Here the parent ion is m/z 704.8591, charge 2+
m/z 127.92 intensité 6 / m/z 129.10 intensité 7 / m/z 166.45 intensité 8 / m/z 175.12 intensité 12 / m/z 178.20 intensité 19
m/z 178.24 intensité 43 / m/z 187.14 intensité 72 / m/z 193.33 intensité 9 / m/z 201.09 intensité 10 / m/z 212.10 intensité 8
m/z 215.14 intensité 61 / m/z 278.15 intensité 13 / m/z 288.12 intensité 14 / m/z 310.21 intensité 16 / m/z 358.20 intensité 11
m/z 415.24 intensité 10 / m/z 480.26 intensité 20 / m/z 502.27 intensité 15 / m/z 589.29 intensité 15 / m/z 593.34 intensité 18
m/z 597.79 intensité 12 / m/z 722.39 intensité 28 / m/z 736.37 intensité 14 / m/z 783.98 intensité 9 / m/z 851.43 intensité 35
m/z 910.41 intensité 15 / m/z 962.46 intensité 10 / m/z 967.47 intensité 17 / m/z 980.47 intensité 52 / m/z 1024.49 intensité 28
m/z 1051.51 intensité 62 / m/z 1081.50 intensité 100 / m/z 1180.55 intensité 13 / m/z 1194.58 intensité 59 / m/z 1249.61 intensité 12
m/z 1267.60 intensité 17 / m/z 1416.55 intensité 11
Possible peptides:
1) TLLGGGSSFSSGGPGK [99%]
Chemical formula: C60H97N17O22
Calculated mass: 1407.6994 Da
Error: +3.0 ppm
Intensity explained: 57%
Bond coverage: 9 of 15
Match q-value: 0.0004
Protein match: Uncharacterized protein (I4F81_001935, A0ACC3BP12)
Protein positions: 347-362
Neutral mass: 1407.704 Da
Order taken from the database: T1-L2, G6-S8, G13-K16
Assignments: y4 at 358.20 | y5 at 415.24 | y6 at 502.27 | y7 at 589.29 | y8 at 736.37 | y11 at 967.47 | y12 at 1024.49 | y13 at 1081.50 | y14 at 1194.58 | y14²⁺ at 597.79 | b2 at 215.14 | b12 at 1051.51 | y1-H2O at 129.10 | b3-H2O at 310.21 | a2 at 187.14
Likely co-fragmented peptide: AASEAEEEIAAYR (2+), giving y1 at 175.12 | y4 at 480.26 | y5 at 593.34 | y7 at 851.43 | y8 at 980.47 | y10 at 1180.55

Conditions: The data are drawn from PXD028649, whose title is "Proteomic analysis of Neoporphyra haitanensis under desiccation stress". organism=Pyropia haitanensis. The study asks how the intertidal red alga Neoporphyra haitanensis responds at the protein level to desiccation and rehydration cycling. Thalli were air-dried to set relative water contents and then rehydrated. These runs compare fully hydrated thalli with thalli dried to 5% relative water content, using label-free proteomics. Sample conditions: material: thalli; treatment: hydrated (control). The enzyme used for digestion was trypsin. Recorded with HCD fragmentation (instrument: Orbitrap Fusion Lumos).